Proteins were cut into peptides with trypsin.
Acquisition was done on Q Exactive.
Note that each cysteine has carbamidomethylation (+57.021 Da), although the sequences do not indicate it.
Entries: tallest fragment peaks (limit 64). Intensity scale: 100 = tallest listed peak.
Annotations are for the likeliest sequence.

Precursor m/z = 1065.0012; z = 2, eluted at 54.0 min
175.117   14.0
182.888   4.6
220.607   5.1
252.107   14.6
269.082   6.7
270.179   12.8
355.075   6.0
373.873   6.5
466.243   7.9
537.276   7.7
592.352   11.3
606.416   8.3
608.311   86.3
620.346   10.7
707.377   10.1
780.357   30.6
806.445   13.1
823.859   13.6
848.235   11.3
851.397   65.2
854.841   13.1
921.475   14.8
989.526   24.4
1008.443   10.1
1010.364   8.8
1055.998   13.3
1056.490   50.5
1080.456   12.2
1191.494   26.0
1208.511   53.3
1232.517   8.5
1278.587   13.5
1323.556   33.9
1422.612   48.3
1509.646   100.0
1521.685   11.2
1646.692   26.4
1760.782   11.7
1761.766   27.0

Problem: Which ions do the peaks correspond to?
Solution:
ion	m/z
y1 +R	175.117
y3 +YQ	466.243
y4 +A	537.276
y5 +A	608.311
y7 +GD	780.357
y8 +A	851.397
y10 +ND	1080.456
y11 +Q	1208.511
y12 +D	1323.556
y13 +V	1422.612
y14 +S	1509.646
y15 +H	1646.692
y15 2+	823.859
y16 +N	1760.782
y19 2+ +GVV	1008.443
b3 +LGV	270.179
b6 +VNH	620.346
b7 +S	707.377
b8 +V	806.445
b9 +D	921.475
b12 +QND	1278.587
b15 +AGD	1521.685
y11-NH3	1191.494
a6	592.352
precursor-H2O 2+	1055.998
precursor-NH3 2+	1056.490
int(NH)	252.107

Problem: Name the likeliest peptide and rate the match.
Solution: LGVVNHSVDQNDAGDAAYQR [0.99]

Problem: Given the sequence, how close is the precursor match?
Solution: theoretical_mz=1065.0040; error=-2.6 ppm.

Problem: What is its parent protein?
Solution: AUH (MEDL_12430, A0A8S3QPT5), residues 291 to 310.

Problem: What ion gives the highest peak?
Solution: The ion y14 accounts for m/z 1509.646: the last 14 residues (SVDQNDAGDAAYQR), charge 1+.

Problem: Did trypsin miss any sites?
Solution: Missed cleavages: none.